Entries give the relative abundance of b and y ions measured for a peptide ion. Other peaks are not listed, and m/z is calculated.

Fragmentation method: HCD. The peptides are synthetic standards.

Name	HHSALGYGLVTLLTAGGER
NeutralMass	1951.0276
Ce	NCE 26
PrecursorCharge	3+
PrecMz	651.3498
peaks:
175.119=5 [y1]
275.125=6 [b2]
302.154=1 [b6(2+)]
304.162=3 [y2]
352.190=1 [y7(2+)]
361.183=12 [y3]
383.685=3 [b7(2+)]
408.732=1 [y8(2+)]
412.196=35 [b8(2+)]
418.204=51 [y4]
433.194=1 [b4]
459.256=5 [y9(2+)]
468.738=43 [b9(2+)]
489.242=45 [y5]
508.790=1 [y10(2+)]
518.272=32 [b10(2+)]
546.278=7 [b5]
568.796=53 [b11(2+)]
590.289=100 [y6]
603.300=6 [b6]
625.338=22 [b12(2+)]
681.880=26 [b13(2+)]
703.373=97 [y7]
732.404=16 [b14(2+)]
766.363=10 [b7]
767.922=1 [b15(2+)]
796.433=5 [b16(2+)]
816.457=32 [y8]
823.385=33 [b8]
917.505=62 [y9]
936.469=41 [b9]
1016.573=14 [y10]
1035.537=17 [b10]
1136.585=6 [b11]
1186.679=1 [y12]
1249.669=3 [b12]

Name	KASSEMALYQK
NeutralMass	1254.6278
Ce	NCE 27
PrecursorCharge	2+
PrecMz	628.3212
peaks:
147.113=64 [y1]
200.139=22 [b2]
275.171=28 [y2]
438.235=32 [y3]
503.246=13 [b5]
551.319=17 [y4]
622.356=21 [y5]
705.324=30 [b7]
753.396=22 [y6]
818.408=60 [b8]
882.439=17 [y7]
969.471=25 [y8]
981.471=60 [b9]
1056.503=100 [y9]
1109.530=44 [b10]

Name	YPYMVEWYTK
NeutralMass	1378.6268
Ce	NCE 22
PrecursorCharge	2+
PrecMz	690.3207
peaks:
147.113=5 [y1]
248.160=9 [y2]
261.123=31 [b2]
411.224=5 [y3]
424.187=14 [b3]
555.227=7 [b4]
560.263=13 [y8(2+)]
597.303=10 [y4]
608.789=100 [y9(2+)]
654.296=7 [b5]
726.346=17 [y5]
783.338=5 [b6]
825.414=27 [y6]
956.455=27 [y7]
969.417=3 [b7]
1119.518=39 [y8]
1132.481=3 [b8]
1216.571=10 [y9]
1233.529=2 [b9]

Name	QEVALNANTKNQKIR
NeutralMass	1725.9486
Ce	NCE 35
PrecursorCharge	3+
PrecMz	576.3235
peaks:
175.119=42 [y1]
258.108=29 [b2]
288.203=19 [y2]
329.703=4 [y5(2+)]
357.177=9 [b3]
393.751=11 [y6(2+)]
416.298=17 [y3]
428.214=1 [b4]
444.275=17 [y7(2+)]
501.296=27 [y8(2+)]
536.815=48 [y9(2+)]
541.298=1 [b5]
544.357=18 [y4]
593.836=100 [y10(2+)]
650.378=67 [y11(2+)]
658.399=62 [y5]
685.897=82 [y12(2+)]
735.431=35 [y13(2+)]
786.494=24 [y6]
799.952=5 [y14(2+)]
887.542=21 [y7]
1001.585=21 [y8]
1072.622=12 [y9]
1186.665=11 [y10]
1299.749=2 [y11]
1370.786=1 [y12]

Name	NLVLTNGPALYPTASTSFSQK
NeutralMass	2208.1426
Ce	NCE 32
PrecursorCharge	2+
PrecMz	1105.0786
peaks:
147.113=5 [y1]
228.134=44 [b2]
327.203=70 [b3]
362.203=8 [y3]
440.287=6 [b4]
509.272=5 [y4]
541.334=5 [b5]
596.304=14 [y5]
697.352=8 [y6]
712.399=3 [b7]
784.384=16 [y7]
855.421=10 [y8]
880.489=3 [b9]
956.468=3 [y9]
1053.521=100 [y10]
1216.584=44 [y11]
1329.668=9 [y12]
1497.758=17 [y14]
1554.780=18 [y15]
1668.823=8 [y16]
1769.870=6 [y17]

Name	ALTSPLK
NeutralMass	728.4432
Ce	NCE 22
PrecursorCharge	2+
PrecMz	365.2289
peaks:
147.113=4 [y1]
185.128=24 [b2]
260.197=1 [y2]
273.168=1 [y5(2+)]
286.176=2 [b3]
329.710=4 [y6(2+)]
357.250=17 [y3]
444.282=10 [y4]
470.261=1 [b5]
545.329=100 [y5]
583.345=1 [b6]
658.413=7 [y6]

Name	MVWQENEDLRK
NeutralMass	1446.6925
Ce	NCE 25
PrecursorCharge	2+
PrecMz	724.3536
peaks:
147.113=3 [y1]
231.116=12 [b2]
303.214=2 [y2]
416.298=11 [y3]
417.195=6 [b3]
516.259=7 [y8(2+)]
531.325=5 [y4]
545.254=4 [b4]
609.299=100 [y9(2+)]
651.301=3 [b10(2+)]
658.833=12 [y10(2+)]
660.367=3 [y5]
674.297=4 [b5]
774.410=13 [y6]
903.453=20 [y7]
917.382=2 [b7]
1031.512=23 [y8]
1032.409=3 [b8]
1217.591=23 [y9]
1301.594=2 [b10]
1316.659=1 [y10]

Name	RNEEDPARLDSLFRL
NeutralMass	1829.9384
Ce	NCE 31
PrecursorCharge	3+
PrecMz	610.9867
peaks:
132.102=1 [y1]
271.151=1 [b2]
288.203=1 [y2]
371.162=1 [b6(2+)]
400.194=1 [b3]
435.271=1 [y3]
484.731=1 [b8(2+)]
510.303=1 [y8(2+)]
529.237=2 [b4]
541.273=1 [b9(2+)]
594.348=100 [y10(2+)]
598.786=7 [b10(2+)]
635.388=5 [y5]
642.302=1 [b11(2+)]
644.263=54 [b5]
651.862=1 [y11(2+)]
698.844=2 [b12(2+)]
716.383=1 [y12(2+)]
750.414=1 [y6]
772.379=1 [b13(2+)]
780.904=1 [y13(2+)]
812.353=1 [b7]
837.926=1 [y14(2+)]
863.499=1 [y7]